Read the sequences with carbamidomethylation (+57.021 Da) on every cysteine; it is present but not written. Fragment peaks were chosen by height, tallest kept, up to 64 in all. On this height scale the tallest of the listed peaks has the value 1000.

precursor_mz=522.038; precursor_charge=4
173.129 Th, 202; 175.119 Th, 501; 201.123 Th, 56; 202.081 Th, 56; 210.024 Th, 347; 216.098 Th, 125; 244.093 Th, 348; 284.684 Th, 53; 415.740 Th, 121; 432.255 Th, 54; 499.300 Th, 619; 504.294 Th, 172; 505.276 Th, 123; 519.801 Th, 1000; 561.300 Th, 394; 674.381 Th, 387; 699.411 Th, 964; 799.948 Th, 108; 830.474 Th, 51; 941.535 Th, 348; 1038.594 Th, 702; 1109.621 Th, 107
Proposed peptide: LSNTAFVDKAPPAVIEKER
ID confidence: 99%
Mods: none
Intensity explained: 59%
Protein match: Valine--tRNA ligase (valS, Q88P76)
Position in protein: 907-925
Measured neutral mass: 2084.123 Da
Labelled peaks:
173.129 Th, 202 "a2"; 175.119 Th, 501 "y1"; 201.123 Th, 56 "b2"; 202.081 Th, 56 "int SN"; 210.024 Th, 347 "?"; 216.098 Th, 125 "int NT"; 244.093 Th, 348 "?"; 284.684 Th, 53 "?"; 415.740 Th, 121 "?"; 432.255 Th, 54 "y3"; 499.300 Th, 619 "?"; 504.294 Th, 172 "?"; 505.276 Th, 123 "?"; 519.801 Th, 1000 "y9^2"; 561.300 Th, 394 "y4"; 674.381 Th, 387 "y5"; 699.411 Th, 964 "?"; 799.948 Th, 108 "y14^2"; 830.474 Th, 51 "?"; 941.535 Th, 348 "y8"; 1038.594 Th, 702 "y9"; 1109.621 Th, 107 "y10"

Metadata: The sample is from Pseudomonas putida KT2440. Recorded for this sample: strain: PaW85 (KT2440 isogenic); material: whole cells; genotype: wild type; medium: M9 glucose + casamino acids; time: mid-log phase. The proteins had been digested by trypsin. The measurements were made on LTQ Orbitrap XL.